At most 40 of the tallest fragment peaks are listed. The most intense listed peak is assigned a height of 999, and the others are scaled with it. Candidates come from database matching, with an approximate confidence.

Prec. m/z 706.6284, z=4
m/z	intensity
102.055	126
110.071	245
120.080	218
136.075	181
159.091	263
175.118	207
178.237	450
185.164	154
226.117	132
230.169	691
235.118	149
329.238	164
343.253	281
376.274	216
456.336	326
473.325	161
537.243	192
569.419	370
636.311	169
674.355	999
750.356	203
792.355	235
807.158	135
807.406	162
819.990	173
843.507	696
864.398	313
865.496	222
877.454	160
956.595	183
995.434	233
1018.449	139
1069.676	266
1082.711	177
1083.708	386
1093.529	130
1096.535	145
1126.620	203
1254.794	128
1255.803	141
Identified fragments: 175.12 y1 +R | 537.24 y4 +TC[Carbamidomethyl]T | 636.31 y5 +V | 750.36 y6 +N | 864.40 y7 +N | 995.43 y8 +M | 865.50 b11^2 | 102.06 imm. E | 230.17 cleaved tag
Candidates: {"[TMT6plex]-KLEDGK[TMT6plex]LVVEC[Carbamidomethyl]VMNNVTC[Carbamidomethyl]TR": "favoured, 75%", "K[TMT6plex]LEDGK[TMT6plex]LVVEC[Carbamidomethyl]VMNNVTC[Carbamidomethyl]TR": "outside chance, 15%"}
These differ only in where the modification sits.
Measured neutral mass: 2822.484 Da

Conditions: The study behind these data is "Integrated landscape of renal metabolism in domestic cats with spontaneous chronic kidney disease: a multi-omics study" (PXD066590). The sample was obtained from Felis catus. Sample details: material: kidney medulla. The proteins were cleaved with trypsin. Data were collected on Orbitrap Fusion Lumos.